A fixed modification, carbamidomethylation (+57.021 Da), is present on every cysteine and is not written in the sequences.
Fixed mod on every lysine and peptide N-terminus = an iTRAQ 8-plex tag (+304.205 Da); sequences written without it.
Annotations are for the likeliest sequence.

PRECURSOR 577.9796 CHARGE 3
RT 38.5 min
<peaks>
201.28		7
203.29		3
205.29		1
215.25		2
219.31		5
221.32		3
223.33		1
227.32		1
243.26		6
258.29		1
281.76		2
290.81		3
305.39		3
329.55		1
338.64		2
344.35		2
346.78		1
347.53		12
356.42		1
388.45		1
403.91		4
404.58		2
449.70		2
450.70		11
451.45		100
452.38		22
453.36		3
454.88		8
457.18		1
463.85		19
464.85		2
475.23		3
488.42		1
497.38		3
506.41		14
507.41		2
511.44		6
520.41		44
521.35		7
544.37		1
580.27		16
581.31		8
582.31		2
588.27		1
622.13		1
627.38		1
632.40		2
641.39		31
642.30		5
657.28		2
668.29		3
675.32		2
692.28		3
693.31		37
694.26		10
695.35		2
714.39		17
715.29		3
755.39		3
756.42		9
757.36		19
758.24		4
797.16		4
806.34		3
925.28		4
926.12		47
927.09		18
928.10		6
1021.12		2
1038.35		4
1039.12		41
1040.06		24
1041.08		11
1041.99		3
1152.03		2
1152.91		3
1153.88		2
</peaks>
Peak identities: 290.81 (y(2)²⁺), 347.53 (y(3)²⁺), 403.91 (y(4)²⁺), 451.45 (y(1)), 452.38 (y(1) M+1), 454.88 (b(5)-H2O²⁺), 463.85 (b(5)²⁺), 520.41 (b(6)²⁺), 580.27 (y(2)), 581.31 (y(2) M+1), 641.39 (b(8)²⁺), 668.29 (b(3)), 675.32 (y(3)-H2O), 693.31 (y(3)), 694.26 (y(3) M+1), 797.16 (b(4)), 806.34 (y(4)), 926.12 (b(5)), 927.09 (b(5) M+1), 1039.12 (b(6)), 1040.06 (b(6) M+1)
Assignment: M(+15.99)TDEEILEK (confidence 99%)
Mods: oxidation on M1
Calculated mass: 1730.9222 Da
Intensity explained: 68%
Cleavages seen: 6 of 8

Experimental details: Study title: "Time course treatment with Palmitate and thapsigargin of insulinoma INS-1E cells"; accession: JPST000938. Sample: Rattus rattus. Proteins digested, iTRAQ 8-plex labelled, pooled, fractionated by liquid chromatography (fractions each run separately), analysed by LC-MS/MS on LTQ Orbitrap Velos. Recorded for this sample: material: INS-1E insulinoma cells; strain: INS-1E. Proteolytic enzyme: trypsin. How were the spectra acquired? On LTQ Orbitrap Velos, using CID. Fragment m/z values are accurate only to about 0.5.